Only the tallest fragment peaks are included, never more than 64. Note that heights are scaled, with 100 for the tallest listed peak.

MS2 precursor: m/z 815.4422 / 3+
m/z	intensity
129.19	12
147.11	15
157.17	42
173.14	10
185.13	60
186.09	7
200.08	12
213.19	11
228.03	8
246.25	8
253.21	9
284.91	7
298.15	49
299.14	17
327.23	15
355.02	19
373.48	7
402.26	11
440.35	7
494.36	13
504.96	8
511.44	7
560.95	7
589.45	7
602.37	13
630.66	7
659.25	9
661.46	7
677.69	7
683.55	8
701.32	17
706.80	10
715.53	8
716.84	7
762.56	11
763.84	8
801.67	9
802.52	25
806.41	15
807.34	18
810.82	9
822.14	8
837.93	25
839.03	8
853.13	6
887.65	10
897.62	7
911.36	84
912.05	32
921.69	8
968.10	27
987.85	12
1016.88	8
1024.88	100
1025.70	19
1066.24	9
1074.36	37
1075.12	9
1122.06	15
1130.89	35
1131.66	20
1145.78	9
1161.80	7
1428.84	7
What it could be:
* AILVNIFAGINRC(cam)DWVAEGVVK (prob. 0.99)
Molecular formula: C111H178N30O30S | Calculated mass: 2443.3046 Da | Mass error: +0.1 ppm | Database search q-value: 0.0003 | Protein match: Succinate--CoA ligase [ADP-forming] subunit beta (mtkA, A0A1S1P402) | Protein's organism: Methylorubrum extorquens
Fragment ions: {"y1": 147.11, "y2": 246.25, "y3(2+)": 173.14, "y4": 402.26, "y6": 602.37, "y7": 701.32, "y8": 887.65, "y11(3+)": 440.35, "y12(2+)": 716.84, "y16(2+)": 911.36, "y18(2+)": 1024.88, "y19(2+)": 1074.36, "y20(2+)": 1130.89, "b2": 185.13, "b3": 298.15, "b5": 511.44, "y1-H2O": 129.19, "y3-H2O": 327.23, "b5-NH3": 494.36, "a2": 157.17, "y20-NH3(2+) or y20-H2O(2+)": 1122.06}

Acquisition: Taxon: Methylorubrum extorquens PA1. The sample: strain: PA1; material: bacterial cells. The peptides come from proteins digested with trypsin. MS2 spectra: HCD, acquired on Orbitrap Fusion. Fragments were measured at unit resolution, so match them within 0.5 m/z.